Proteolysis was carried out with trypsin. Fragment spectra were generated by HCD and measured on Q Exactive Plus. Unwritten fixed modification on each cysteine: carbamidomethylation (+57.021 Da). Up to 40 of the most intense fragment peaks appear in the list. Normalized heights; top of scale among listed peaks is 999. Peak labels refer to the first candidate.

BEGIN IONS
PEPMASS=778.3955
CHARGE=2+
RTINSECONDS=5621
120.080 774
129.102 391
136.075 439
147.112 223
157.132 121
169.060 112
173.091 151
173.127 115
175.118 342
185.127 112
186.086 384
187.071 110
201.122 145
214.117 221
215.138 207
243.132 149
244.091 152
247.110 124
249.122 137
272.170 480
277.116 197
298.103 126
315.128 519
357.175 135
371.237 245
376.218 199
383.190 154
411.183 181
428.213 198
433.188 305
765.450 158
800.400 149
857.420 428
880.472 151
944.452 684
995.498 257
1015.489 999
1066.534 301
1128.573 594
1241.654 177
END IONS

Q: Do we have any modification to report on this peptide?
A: Nope.

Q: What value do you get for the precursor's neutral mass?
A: 1554.776 Da, where the mass equals 2 times (m/z − 1.00728).

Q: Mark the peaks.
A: int(LA-CO) = 157.132, b(2)-NH3+ = 169.060, y(1)+ = 175.118, int(LA) = 185.127, b(2)+ = 186.086, int(EL-CO) = 215.138, int(EL) = 243.132, int(NE) = 244.091, y(2)+ = 272.170, b(3)-NH3+ = 298.103, b(3)+ = 315.128, int(NEL) = 357.175, y(3)+ = 371.237, b(4)-NH3+ = 411.183, b(4)+ = 428.213, y(6)+ = 800.400, y(7)+ = 857.420, y(8)+ = 944.452, y(9)+ = 1015.489, y(10)+ = 1128.573, y(11)+ = 1241.654

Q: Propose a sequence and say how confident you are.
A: ANELLASGWQDVPR
Estimated probability: 0.99

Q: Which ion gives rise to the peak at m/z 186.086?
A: That peak, m/z 186.086, is b(2)+: the first 2 residues (AN), charge 1+.